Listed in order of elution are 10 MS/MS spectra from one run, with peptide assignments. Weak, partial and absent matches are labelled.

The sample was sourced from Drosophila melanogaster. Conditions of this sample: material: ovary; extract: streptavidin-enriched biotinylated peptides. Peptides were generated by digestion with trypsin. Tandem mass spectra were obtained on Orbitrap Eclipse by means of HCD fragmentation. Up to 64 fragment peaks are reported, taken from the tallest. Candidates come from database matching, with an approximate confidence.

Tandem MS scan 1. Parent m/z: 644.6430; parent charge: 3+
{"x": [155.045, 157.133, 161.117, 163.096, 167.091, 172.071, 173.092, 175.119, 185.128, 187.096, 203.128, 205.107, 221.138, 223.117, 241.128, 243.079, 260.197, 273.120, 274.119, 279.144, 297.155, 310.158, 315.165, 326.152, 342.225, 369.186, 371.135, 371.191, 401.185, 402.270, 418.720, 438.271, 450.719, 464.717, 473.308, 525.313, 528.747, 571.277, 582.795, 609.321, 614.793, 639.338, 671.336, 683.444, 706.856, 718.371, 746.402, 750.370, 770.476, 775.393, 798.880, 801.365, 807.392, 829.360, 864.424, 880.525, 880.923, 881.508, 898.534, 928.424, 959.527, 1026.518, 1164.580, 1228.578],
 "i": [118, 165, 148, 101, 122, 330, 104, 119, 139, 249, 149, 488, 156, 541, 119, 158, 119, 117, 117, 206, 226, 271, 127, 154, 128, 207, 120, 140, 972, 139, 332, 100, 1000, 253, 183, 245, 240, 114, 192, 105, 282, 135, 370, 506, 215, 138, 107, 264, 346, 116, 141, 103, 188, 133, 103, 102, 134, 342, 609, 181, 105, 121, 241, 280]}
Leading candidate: GNFNSALSDK(bio)M(ox)HQLK
Conf.: 80%
Lower-ranked matches: GNFNSALSDKM(ox)HQLK(bio) (10%)
Identified fragments, taking the likeliest candidate: 260.197 = y2 | 525.313 = y4 | 1026.518 = y6 | 571.277 = y7(2+) | 1228.578 = y8 | 614.793 = y8(2+) | 671.336 = y9(2+) | 706.856 = y10(2+) | 750.370 = y11(2+) | 807.392 = y12(2+) | 880.923 = y13(2+) | 172.071 = b2 | 1164.580 = y8-CH4SO | 582.795 = y8-CH4SO(2+) | 639.338 = y9-CH4SO(2+) | 718.371 = y11-CH4SO(2+) | 775.393 = y12-CH4SO(2+) | 798.880 = y12-NH3(2+) | 155.045 = b2-NH3 | 273.120 = internal-NSA

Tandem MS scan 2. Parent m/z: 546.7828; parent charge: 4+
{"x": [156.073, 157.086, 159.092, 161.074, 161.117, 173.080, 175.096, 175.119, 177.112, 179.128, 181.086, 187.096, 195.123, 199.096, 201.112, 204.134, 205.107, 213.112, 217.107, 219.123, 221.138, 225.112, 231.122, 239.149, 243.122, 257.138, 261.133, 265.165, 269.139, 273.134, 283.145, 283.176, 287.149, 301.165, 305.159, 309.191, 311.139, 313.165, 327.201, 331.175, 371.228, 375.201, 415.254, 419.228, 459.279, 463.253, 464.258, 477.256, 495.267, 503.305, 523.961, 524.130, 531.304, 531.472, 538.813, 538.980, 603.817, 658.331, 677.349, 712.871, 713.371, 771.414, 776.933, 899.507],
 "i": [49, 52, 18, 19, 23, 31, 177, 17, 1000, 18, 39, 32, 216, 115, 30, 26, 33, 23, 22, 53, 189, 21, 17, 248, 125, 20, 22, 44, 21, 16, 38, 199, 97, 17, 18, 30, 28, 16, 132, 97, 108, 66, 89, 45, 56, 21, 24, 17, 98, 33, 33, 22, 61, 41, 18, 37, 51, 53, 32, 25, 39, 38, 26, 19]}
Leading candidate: (cam)-MKIGLC(cam)AFSGYKIYPGHGK
Conf.: 30%
Lower-ranked matches: MK(cam)IGLC(cam)AFSGYKIYPGHGK (5%)
Identified fragments, taking the likeliest candidate: 204.134 = y2 | 495.267 = y5 | 658.331 = y6 | 771.414 = y7 | 899.507 = y8 | 603.817 = y11(2+) | 677.349 = y12(2+) | 712.871 = y13(2+) | 161.074 = a1 | 713.371 = y13(2+) iso1

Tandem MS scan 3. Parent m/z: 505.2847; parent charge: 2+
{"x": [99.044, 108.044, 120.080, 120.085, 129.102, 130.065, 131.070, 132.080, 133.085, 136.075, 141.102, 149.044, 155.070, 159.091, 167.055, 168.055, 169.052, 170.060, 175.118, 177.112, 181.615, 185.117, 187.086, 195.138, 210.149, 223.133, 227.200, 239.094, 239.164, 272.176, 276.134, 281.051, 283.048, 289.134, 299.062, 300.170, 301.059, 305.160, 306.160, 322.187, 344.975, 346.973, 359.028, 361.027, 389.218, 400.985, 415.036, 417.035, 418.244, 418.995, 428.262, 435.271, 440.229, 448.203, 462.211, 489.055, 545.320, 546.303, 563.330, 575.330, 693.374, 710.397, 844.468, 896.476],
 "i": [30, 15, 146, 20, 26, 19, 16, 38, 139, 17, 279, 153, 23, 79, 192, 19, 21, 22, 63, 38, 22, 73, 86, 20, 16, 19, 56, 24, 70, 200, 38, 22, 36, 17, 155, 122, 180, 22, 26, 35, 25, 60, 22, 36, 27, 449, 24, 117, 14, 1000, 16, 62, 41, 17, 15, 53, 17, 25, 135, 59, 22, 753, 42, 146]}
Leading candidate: LWFQLFR
Conf.: 99%
Lower-ranked matches: none
Monoisotopic mass: 1008.5545 Da | Cleavage: one end was not made by the enzyme | Residues the ladder does not order: none
Identified fragments: 175.118 = y1 | 322.187 = y2 | 435.271 = y3 | 563.330 = y4 | 710.397 = y5 | 896.476 = y6 | 300.170 = b2 | 305.160 = y2-NH3 | 418.244 = y3-NH3 | 545.320 = y4-H2O | 546.303 = y4-NH3 | 693.374 = y5-NH3 | 440.229 = y6-NH3(2+) | 272.176 = a2 | 389.218 = internal-FQL | 462.211 = internal-WFQ | 120.080 = Imm-F | 159.091 = Imm-W

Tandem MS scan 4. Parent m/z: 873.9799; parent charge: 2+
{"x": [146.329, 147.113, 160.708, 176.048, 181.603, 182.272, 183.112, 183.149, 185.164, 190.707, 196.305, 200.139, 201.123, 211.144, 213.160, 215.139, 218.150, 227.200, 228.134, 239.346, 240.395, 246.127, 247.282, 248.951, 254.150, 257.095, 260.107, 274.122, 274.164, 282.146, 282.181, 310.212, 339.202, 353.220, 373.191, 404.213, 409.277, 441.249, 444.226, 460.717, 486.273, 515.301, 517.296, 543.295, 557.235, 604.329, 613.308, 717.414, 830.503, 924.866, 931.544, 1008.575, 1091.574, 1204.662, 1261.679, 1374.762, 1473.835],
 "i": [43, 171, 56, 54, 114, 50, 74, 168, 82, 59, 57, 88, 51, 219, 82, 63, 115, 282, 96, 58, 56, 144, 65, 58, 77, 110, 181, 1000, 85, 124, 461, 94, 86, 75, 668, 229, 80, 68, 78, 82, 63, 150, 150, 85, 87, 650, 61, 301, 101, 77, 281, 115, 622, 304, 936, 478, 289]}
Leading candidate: LC(cam)VLGLC(cam)TLISLGEAK
Conf.: 99%
Lower-ranked matches: none
Monoisotopic mass: 1745.9420 Da | Residues the ladder does not order: L1-C2, G13-E14
Identified fragments: 147.113 = y1 | 218.150 = y2 | 404.213 = y4 | 517.296 = y5 | 604.329 = y6 | 717.414 = y7 | 830.503 = y8 | 931.544 = y9 | 1091.574 = y10 | 1204.662 = y11 | 1261.679 = y12 | 1374.762 = y13 | 1473.835 = y14 | 274.122 = b2 | 373.191 = b3 | 486.273 = b4 | 543.295 = b5 | 200.139 = y2-H2O | 201.123 = y2-NH3 | 246.127 = a2 | 515.301 = a5 | 185.164 = internal-VL-CO | 213.160 = internal-VL | 215.139 = internal-TL | 260.107 = internal-C(cam)V | 444.226 = internal-LGLC(cam)

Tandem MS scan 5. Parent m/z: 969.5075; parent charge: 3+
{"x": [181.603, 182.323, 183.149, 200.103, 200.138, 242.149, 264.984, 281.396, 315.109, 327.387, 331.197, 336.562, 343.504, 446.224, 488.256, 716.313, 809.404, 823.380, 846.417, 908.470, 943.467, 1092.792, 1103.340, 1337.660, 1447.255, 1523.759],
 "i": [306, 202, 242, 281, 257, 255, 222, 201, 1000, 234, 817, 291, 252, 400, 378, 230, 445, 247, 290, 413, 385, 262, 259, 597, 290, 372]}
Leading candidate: AQLEETLSAIVVQSVDSNLVSIYDPSK picked at isotope +1
Conf.: 90%
Lower-ranked matches: none
Monoisotopic mass: 2904.4968 Da | Residues the ladder does not order: A1-Q2, L3-A9, I10-Q13, S14-V15, D16-L19, S21-Y23, P25-K27
Identified fragments: 331.197 = y3 | 446.224 = y4 | 809.404 = y7 | 908.470 = y8 | 1337.660 = y12 | 1523.759 = y14 | 200.103 = b2 | 943.467 = b9 | 242.149 = internal-QL

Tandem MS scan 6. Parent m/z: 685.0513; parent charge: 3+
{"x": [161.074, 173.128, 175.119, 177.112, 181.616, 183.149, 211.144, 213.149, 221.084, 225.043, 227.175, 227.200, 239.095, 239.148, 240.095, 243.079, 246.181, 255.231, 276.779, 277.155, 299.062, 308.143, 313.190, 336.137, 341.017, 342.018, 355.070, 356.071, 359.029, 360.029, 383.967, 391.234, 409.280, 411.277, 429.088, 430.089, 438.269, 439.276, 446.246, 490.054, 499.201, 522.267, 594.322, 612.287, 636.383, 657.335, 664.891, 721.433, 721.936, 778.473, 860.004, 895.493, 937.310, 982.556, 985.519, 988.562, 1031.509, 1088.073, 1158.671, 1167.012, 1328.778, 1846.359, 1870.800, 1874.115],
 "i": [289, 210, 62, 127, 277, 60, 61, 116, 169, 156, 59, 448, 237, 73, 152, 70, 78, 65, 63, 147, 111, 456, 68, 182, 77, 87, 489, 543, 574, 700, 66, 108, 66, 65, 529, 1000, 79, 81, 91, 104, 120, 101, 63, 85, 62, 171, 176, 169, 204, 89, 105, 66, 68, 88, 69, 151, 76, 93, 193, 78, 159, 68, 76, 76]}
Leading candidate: (cam)-MFYLIGLGLGDLKDITVK
Conf.: 35%
Lower-ranked matches: none
Identified fragments: 246.181 = y2 | 988.562 = y9 | 1158.671 = y11 | 636.383 = y12(2+) | 1328.778 = y13 | 664.891 = y13(2+) | 721.433 = y14(2+) | 336.137 = b2 | 499.201 = b3 | 612.287 = b4 | 161.074 = a1 | 308.143 = a2 | 721.936 = y14(2+) iso1

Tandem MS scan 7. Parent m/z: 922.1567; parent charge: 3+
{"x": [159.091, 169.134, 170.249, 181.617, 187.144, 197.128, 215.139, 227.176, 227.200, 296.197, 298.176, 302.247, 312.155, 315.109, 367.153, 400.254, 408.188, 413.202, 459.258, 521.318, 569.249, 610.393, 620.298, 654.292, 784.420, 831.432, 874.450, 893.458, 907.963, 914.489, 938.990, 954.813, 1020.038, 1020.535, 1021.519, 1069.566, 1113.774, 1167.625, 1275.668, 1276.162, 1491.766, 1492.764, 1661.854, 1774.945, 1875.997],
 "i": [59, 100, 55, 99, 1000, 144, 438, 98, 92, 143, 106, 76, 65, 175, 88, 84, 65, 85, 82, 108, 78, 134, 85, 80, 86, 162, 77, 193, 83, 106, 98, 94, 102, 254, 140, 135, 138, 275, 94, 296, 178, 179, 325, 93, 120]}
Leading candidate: TITDPVVYTIGIEELVQGEWRAFK
Conf.: 90%
Lower-ranked matches: none
Monoisotopic mass: 2763.4483 Da | Cleavage: one end was not made by the enzyme | Residues the ladder does not order: T1-I2, T3-D4, P5-V6, G11-I12, E13-V16, G18-W20, R21-K24
Identified fragments: 521.318 = y4 | 893.458 = y7 | 1021.519 = y8 | 1491.766 = y12 | 1661.854 = y14 | 831.432 = y14(2+) | 1774.945 = y15 | 1875.997 = y16 | 1020.038 = y17(2+) | 1069.566 = y18(2+) | 1167.625 = y20(2+) | 1275.668 = y22(2+) | 215.139 = b2 | 197.128 = b2-H2O | 298.176 = b3-H2O | 413.202 = b4-H2O | 187.144 = a2 | 296.197 = internal-PVV | 312.155 = internal-DPV | 459.258 = internal-PVVY | 159.091 = Imm-W | 1492.764 = y12 iso1

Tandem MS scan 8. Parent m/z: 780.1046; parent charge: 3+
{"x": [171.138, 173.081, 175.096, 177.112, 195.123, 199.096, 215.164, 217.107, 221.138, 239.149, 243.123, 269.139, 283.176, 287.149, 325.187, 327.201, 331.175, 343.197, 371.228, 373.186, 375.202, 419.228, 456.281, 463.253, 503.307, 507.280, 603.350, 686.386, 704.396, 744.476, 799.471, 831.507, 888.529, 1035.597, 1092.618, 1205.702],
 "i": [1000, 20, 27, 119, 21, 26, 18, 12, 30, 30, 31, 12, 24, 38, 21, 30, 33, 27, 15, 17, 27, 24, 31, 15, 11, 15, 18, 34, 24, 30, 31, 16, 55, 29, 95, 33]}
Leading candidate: (cam)-ITALFTIGC(cam)VLGFGSPFLIVR
Conf.: 70%
Lower-ranked matches: none
Identified fragments: 744.476 = y6 | 831.507 = y7 | 888.529 = y8 | 1035.597 = y9 | 1092.618 = y10 | 1205.702 = y11 | 343.197 = b3 | 456.281 = b4 | 603.350 = b5 | 704.396 = b6 | 325.187 = b3-H2O | 686.386 = b6-H2O | 799.471 = b7-H2O | 375.202 = internal-LGFG | 419.228 = internal-FTIG

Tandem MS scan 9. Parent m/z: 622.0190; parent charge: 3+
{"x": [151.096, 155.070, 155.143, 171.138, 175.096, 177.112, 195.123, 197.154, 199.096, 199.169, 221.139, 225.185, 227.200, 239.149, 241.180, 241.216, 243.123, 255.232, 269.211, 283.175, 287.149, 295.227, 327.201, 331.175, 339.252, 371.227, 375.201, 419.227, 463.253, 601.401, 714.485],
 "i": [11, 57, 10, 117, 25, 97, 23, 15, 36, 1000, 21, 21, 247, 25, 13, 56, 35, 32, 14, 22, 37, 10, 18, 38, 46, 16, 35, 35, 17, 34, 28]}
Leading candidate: VSFTGQMLGDILTLLVR picked at isotope +1
Conf.: 60%
Lower-ranked matches: none
Identified fragments: 601.401 = y5 | 714.485 = y6

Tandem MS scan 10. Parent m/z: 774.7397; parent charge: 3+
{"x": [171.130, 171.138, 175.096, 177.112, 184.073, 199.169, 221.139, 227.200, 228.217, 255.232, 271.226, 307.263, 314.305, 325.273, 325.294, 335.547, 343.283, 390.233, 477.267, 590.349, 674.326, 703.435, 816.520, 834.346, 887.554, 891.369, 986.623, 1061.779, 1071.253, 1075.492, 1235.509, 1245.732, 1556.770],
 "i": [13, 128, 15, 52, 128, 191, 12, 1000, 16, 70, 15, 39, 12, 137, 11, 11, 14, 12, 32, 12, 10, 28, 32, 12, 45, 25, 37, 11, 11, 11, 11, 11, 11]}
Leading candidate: AC(cam)TC(cam)EVIGLAC(cam)VVALILSATAK picked at isotope +2
Conf.: 90%
Lower-ranked matches: none
Monoisotopic mass: 2319.2000 Da | Residues the ladder does not order: A1-I7, L9-A10, A19-K22
Identified fragments: 390.233 = y4 | 477.267 = y5 | 590.349 = y6 | 703.435 = y7 | 816.520 = y8 | 887.554 = y9 | 986.623 = y10 | 1245.732 = y12 | 834.346 = b7 | 891.369 = b8 | 1075.492 = b10 | 1235.509 = b11